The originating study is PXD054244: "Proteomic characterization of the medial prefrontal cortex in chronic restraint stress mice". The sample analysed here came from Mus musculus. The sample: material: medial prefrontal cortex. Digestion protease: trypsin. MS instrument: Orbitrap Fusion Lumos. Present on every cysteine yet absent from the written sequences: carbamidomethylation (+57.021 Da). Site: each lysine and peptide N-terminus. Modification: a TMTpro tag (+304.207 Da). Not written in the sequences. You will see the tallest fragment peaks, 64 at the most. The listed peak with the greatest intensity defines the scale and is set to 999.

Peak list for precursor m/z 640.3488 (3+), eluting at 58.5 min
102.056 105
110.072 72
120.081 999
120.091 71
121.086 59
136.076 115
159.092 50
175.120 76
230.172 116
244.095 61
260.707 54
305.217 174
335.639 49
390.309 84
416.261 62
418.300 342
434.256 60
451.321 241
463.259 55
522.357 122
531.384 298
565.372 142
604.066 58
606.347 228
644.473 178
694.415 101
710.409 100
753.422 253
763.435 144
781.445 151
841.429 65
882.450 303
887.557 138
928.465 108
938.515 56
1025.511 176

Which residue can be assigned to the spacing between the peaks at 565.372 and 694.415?
Delta = 129.043; match: glutamate (E) (residue mass 129.043).

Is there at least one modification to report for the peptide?
No.

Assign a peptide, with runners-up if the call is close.
LFESLPSYFDLQR
Match confidence: 99%

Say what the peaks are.
175.120 -> y1; 416.261 -> y3; 841.429 -> y6; 928.465 -> y7; 1025.511 -> y8; 418.300 -> b1; 565.372 -> b2; 694.415 -> b3; 781.445 -> b4; 763.435 -> b4-H2O; 390.309 -> a1; 102.056 -> imm(E); 120.081 -> imm(F); 136.076 -> imm(Y); 305.217 -> whole tag; 121.086 -> imm(F) isotope

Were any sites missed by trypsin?
Count: 0.